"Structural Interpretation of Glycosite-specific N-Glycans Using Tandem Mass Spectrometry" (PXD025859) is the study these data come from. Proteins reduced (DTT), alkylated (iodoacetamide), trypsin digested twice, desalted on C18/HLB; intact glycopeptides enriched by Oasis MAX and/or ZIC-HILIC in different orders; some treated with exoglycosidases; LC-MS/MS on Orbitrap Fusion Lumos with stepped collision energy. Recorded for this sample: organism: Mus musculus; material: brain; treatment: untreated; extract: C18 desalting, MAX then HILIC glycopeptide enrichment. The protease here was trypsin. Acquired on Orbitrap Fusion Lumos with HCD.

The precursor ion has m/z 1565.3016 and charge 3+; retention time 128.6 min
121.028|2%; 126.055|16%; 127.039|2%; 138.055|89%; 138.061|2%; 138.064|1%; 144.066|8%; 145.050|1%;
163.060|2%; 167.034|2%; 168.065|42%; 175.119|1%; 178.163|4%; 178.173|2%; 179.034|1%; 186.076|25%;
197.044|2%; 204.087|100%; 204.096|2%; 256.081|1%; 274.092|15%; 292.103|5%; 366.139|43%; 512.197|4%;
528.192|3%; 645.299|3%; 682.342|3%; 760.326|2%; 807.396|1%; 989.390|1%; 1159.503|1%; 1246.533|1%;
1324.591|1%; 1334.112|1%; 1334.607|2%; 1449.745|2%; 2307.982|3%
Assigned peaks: no assignments
Interpretation: no confident match